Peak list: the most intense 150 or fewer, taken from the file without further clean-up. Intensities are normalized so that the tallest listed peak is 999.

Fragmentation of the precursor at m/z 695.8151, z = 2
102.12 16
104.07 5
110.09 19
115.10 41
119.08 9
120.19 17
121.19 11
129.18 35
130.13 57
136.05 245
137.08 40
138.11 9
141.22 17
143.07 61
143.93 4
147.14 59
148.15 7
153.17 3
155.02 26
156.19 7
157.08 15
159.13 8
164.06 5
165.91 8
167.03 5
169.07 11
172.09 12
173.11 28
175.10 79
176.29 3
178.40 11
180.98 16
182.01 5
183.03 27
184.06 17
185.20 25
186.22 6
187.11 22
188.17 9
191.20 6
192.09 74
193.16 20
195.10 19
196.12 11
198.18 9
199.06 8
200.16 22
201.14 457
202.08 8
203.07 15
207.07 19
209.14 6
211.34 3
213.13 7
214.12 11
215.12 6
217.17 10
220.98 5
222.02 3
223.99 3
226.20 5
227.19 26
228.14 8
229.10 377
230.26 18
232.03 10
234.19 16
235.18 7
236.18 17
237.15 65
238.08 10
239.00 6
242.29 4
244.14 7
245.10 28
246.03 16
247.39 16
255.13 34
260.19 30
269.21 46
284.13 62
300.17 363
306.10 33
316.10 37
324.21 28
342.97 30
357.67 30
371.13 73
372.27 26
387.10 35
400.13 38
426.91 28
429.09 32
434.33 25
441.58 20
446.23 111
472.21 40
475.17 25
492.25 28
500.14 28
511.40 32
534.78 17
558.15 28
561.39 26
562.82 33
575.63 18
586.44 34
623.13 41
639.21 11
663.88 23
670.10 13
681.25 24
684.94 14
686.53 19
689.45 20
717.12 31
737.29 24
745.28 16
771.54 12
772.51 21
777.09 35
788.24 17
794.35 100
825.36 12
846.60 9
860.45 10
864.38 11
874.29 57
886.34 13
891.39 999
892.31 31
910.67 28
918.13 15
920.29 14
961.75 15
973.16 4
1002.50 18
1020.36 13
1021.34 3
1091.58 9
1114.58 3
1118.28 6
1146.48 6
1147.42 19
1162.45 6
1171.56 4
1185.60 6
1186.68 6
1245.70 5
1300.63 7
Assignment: DLAAEPGNMWMR
Confidence in the match: 0.99
Modified residues: none | Elemental formula: C59H91N17O18S2 | Monoisotopic mass: 1389.6169 Da | Matched intensity: 53% | Neutral mass: 1389.616 Da
Fragment annotation: y1 = 175.10; a2 = 201.14; b2 = 229.10; b3 = 300.17; y2 = 306.10; b4 = 371.13; b4 13C = 372.27; y7(2+) = 446.23; a5 = 472.21; y3-NH3 = 475.17; y3 = 492.25; b5 = 500.14; y4 = 623.13; y5 = 737.29; y6 = 794.35; y7-NH3 = 874.29; y7 = 891.39; y7 13C = 892.31

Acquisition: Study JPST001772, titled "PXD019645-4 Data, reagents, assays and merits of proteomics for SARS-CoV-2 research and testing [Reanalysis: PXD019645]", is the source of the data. The digest was prepared with trypsin. What were the spectra measured on? Orbitrap Fusion Lumos. Expect fragment mass errors of up to 0.5 m/z.